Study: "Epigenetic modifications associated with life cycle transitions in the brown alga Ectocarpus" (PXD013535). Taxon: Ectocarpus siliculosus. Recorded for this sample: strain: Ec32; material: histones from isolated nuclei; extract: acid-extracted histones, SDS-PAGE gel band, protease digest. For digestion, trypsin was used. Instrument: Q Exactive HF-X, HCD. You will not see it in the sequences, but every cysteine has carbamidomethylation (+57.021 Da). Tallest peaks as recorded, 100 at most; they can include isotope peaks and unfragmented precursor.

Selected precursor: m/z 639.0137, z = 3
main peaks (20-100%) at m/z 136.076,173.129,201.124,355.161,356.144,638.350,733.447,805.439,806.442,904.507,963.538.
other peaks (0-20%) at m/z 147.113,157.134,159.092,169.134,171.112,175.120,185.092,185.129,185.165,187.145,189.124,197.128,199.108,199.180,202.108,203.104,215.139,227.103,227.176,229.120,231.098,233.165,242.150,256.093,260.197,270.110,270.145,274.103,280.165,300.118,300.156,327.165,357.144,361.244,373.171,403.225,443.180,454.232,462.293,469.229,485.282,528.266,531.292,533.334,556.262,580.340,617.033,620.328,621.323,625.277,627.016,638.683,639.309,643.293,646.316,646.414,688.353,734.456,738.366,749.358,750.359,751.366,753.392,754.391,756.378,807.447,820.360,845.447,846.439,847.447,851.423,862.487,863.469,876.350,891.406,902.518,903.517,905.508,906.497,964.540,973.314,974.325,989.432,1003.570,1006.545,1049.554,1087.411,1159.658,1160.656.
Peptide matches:
1) SLSPEELPVTESLATTLK (0.99)
PTMs: none
Mass error: -0.2 ppm
Cleavages seen: 12 of 17
Protein's organism: Ectocarpus siliculosus
Fragment annotation: 147.113 -> y1, 260.197 -> y2, 361.244 -> y3, 462.293 -> y4, 533.334 -> y5, 646.414 -> y6, 733.447 -> y7, 862.487 -> y8, 963.538 -> y9, 1159.658 -> y11, 201.124 -> b2, 643.293 -> b6, 756.378 -> b7, 805.439 -> y15-H2O 2+, 270.145 -> b3-H2O, 738.366 -> b7-H2O, 173.129 -> a2, 356.144 -> internal PEE, 443.180 -> internal SPEE, 469.229 -> internal PEEL, 357.144 -> internal PEE 13C, 734.456 -> y7 13C, 964.540 -> y9 13C, 1160.656 -> y11 13C